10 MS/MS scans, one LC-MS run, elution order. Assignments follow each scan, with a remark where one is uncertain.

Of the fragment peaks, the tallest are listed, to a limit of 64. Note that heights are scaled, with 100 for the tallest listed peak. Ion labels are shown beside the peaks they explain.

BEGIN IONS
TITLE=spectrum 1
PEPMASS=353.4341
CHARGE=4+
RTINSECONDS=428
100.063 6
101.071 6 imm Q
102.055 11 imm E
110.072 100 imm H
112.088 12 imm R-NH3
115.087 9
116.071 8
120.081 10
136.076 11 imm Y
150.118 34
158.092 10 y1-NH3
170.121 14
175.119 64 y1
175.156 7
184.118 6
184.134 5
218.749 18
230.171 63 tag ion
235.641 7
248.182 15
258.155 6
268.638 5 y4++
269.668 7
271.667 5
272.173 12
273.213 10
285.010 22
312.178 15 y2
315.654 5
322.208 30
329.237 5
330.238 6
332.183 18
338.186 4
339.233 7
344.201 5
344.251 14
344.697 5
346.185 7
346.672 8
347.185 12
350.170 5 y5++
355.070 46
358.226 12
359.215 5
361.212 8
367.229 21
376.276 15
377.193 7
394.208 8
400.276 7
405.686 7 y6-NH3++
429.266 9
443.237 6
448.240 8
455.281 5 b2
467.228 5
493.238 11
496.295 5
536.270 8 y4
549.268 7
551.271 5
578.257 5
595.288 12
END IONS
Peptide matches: {"(+229.16)-PQEQYSHHR": "95%"}
Molecular formula: C58[13C]4H92N19[15N]O18 | Intensity explained: 38% | Bond coverage: 5 of 8 | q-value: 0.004

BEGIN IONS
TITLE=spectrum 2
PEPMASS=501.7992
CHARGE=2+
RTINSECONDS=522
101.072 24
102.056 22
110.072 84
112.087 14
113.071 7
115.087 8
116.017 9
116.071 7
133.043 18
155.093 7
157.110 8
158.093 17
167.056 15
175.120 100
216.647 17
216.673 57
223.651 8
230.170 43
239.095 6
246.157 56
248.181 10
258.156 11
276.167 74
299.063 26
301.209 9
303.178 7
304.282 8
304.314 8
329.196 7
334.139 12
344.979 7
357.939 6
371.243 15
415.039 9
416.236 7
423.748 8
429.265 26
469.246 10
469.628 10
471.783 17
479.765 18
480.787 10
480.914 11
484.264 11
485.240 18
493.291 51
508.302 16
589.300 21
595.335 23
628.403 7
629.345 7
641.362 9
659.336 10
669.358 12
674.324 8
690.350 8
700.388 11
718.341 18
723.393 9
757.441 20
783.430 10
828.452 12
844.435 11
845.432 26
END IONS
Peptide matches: not identified

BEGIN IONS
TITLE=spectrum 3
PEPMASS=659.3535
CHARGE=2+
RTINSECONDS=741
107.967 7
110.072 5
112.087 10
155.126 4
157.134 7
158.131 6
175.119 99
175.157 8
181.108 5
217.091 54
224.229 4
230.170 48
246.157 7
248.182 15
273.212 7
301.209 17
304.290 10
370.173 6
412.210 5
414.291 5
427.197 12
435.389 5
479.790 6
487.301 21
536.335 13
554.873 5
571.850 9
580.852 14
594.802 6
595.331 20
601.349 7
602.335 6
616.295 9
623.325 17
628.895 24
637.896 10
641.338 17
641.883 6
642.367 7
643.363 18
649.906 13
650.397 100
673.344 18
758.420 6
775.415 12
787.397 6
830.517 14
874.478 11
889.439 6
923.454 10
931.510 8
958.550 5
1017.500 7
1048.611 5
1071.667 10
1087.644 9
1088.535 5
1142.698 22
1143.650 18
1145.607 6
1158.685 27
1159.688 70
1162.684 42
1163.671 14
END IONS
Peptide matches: no reliable match

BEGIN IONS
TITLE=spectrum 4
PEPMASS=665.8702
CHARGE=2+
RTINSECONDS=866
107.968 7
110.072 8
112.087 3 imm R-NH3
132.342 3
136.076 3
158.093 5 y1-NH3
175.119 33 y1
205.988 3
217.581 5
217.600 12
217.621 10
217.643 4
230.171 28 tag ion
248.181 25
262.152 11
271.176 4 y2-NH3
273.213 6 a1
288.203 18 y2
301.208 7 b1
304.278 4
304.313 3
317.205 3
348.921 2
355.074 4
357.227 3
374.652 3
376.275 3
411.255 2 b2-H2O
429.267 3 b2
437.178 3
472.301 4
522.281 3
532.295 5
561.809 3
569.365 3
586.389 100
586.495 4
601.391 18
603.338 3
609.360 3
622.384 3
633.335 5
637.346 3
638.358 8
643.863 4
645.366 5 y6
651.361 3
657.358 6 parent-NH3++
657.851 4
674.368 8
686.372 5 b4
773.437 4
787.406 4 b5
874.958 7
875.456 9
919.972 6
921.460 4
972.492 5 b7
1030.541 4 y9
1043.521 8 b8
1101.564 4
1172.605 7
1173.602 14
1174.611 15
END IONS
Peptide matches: {"(+229.16)-AQQETANAIR": "90%"}
Molecular formula: C52[13C]4H96N17[15N]O19 | Intensity explained: 29% | Bond coverage: 7 of 9 | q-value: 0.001

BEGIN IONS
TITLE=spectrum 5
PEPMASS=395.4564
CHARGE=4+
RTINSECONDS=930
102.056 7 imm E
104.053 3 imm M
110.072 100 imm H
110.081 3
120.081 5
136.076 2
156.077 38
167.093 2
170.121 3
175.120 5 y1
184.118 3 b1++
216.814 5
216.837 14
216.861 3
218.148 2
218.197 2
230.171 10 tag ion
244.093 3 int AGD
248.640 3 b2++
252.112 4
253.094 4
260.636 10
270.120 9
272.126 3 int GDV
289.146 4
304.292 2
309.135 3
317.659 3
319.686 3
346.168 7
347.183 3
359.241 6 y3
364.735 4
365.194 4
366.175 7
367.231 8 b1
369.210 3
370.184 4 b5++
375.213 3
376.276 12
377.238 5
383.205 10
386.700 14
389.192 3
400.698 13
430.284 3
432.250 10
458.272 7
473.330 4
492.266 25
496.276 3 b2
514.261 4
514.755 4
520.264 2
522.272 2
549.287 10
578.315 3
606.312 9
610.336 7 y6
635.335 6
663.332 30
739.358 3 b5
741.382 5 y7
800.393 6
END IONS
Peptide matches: {"(+229.16)-HEAGDVMGGHAIR": "99%"}
Molecular formula: C63[13C]4H108N21[15N]O20S | Intensity explained: 34% | Bond coverage: 7 of 12 | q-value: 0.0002

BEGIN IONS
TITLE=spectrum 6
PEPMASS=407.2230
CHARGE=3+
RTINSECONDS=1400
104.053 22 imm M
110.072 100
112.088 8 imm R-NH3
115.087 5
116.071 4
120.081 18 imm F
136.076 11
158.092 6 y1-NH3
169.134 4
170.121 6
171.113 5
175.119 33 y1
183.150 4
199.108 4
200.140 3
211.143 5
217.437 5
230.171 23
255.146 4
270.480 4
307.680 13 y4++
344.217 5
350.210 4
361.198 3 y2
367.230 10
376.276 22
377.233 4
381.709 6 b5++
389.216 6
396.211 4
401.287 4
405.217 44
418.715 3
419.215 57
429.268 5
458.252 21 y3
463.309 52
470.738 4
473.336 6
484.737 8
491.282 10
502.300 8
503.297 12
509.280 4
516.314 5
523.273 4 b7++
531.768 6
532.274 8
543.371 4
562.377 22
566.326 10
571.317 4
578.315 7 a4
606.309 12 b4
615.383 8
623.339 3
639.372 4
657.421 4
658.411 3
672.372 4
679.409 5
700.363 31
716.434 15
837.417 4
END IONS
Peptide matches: {"(+42.01)-M(+15.99)RIFRPWR": "40%"}
Probably mixed in: (+229.16)-HFGEHMVVSK(+229.16), 4+, precursor 407.98. Ions: y1 376.276, y2 463.309, y3 562.377, b3 571.317, b4 700.363, b5 837.417

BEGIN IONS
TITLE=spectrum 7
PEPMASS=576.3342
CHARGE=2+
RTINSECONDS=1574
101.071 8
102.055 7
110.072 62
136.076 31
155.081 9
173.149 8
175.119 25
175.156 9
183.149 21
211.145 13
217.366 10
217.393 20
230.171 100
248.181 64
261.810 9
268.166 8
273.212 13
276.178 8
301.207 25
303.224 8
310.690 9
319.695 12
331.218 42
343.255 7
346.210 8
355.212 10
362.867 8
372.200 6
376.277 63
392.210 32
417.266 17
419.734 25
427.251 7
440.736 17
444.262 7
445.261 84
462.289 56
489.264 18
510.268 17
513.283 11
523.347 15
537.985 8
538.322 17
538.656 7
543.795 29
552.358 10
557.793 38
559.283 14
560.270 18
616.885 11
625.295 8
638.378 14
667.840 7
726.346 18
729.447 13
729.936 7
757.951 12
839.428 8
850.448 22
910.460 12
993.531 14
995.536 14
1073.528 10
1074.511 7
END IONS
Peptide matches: no peptide assigned
A peptide near this m/z would explain some peaks: (+229.16)-RHEMPPHIYAITDTAYR, 4+, precursor 575.80. Ions: y1 175.119, y4 510.268, y5 625.295, y6 726.346, y7 839.428, y8 910.460, y9 1073.528

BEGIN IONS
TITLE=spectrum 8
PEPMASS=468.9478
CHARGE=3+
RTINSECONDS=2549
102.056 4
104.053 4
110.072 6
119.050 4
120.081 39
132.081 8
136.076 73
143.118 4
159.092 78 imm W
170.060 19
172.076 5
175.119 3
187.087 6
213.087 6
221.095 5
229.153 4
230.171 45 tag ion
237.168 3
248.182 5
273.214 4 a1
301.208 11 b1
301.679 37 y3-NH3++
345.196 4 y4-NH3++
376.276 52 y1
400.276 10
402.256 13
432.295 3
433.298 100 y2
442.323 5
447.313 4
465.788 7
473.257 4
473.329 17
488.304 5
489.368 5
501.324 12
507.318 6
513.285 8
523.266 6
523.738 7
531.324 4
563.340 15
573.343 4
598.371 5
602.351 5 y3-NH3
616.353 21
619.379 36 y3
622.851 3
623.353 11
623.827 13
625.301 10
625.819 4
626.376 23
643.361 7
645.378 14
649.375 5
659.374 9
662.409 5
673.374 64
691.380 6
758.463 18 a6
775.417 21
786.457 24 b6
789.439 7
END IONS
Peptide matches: {"(+229.16)-ALTSPSWGK(+229.16)": "30%"}

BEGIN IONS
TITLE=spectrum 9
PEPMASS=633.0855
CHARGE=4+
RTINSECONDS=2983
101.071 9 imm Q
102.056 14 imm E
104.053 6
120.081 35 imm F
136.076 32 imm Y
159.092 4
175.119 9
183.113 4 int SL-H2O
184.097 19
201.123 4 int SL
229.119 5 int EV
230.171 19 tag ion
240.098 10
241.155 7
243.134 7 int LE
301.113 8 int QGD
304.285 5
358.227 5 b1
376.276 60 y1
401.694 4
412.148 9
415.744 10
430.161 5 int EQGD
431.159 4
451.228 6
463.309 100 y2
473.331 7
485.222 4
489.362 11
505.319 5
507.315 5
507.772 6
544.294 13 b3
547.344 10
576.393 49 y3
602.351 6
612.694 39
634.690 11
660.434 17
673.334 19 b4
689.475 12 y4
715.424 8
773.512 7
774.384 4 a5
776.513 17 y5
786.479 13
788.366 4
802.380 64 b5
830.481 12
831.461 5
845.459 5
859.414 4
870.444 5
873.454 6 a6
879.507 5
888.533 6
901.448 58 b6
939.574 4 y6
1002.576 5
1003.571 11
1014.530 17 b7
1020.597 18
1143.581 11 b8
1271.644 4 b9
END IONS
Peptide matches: {"(+229.16)-QGEEEVLEQGDFYSLLSK(+229.16)": "99%"}
Molecular formula: C107[13C]8H179N23[15N]2O38 | Intensity explained: 65% | Bond coverage: 14 of 17 | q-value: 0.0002

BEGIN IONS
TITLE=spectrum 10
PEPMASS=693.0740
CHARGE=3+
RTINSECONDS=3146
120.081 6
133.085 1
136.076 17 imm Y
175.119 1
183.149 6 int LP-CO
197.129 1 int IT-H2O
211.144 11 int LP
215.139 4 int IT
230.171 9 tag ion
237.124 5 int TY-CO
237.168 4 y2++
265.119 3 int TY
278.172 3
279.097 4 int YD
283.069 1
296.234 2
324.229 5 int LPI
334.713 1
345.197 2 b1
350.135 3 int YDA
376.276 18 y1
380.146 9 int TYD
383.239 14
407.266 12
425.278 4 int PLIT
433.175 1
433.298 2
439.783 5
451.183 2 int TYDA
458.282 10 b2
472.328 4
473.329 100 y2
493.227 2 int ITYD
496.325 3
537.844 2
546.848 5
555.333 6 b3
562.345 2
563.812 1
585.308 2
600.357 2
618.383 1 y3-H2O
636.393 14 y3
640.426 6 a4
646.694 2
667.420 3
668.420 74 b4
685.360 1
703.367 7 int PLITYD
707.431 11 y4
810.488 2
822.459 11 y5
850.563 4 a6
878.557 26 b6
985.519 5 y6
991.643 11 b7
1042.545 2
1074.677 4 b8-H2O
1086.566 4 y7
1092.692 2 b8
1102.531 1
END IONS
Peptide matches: {"(+229.16)-DLPIPLITYDAYPK(+229.16)": "99%"}
Molecular formula: C94[13C]8H159N17[15N]2O26 | Intensity explained: 83% | Bond coverage: 12 of 13 | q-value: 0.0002

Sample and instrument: The material is from Rattus norvegicus. Experimental condition: material: adenohypophysis; multiplexed conditions: negative control and GnRH (gonadorelin) treated. Cleaved with trypsin. Note that the data were acquired on Q Exactive HF with HCD fragmentation.